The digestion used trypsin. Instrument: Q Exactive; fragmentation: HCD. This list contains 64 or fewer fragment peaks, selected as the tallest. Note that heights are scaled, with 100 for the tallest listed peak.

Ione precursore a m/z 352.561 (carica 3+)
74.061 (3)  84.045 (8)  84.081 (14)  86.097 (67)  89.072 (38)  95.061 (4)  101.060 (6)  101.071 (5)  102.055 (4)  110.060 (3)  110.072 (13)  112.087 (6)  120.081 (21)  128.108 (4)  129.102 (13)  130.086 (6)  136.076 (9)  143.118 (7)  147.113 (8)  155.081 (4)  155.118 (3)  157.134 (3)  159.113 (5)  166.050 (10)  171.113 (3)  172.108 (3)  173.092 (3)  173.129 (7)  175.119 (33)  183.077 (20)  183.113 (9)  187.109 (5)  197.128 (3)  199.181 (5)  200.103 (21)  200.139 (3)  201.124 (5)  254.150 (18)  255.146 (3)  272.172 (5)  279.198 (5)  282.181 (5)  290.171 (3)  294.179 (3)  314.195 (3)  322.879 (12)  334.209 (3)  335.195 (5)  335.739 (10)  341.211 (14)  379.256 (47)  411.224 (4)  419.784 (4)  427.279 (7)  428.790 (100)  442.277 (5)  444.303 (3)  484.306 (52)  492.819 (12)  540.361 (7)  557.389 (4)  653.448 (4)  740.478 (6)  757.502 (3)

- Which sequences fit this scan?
    AQVSLLIRR (99%)

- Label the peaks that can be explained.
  {"428.790": "y7^2", "86.097": "immonium L/I", "484.306": "y8-NH3^2", "379.256": "y6^2", "175.119": "y1", "200.103": "b2", "183.077": "b2-NH3", "492.819": "y8^2", "335.739": "y5^2", "183.113": "int. SL-H2O", "84.045": "immonium Q-NH3", "173.129": "int. SL-CO", "540.361": "y4-NH3", "427.279": "y3-NH3", "740.478": "y6-NH3", "112.087": "immonium R-NH3", "201.124": "int. SL", "279.198": "y4^2", "187.109": "int. VS", "101.071": "immonium Q", "159.113": "int. VS-CO", "419.784": "y7-H2O^2", "557.389": "y4", "653.448": "y5-NH3", "757.502": "y6", "444.303": "y3", "172.108": "a2", "314.195": "y2-NH3"}

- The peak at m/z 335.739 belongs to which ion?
  The ion y5^2 accounts for m/z 335.739: the last 5 residues (LLIRR), charge 2+.

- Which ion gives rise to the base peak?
  m/z 428.790 represents y7^2, namely the last 7 residues (VSLLIRR), charge 2+.

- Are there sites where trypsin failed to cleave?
  Total missed: 1 (after R8).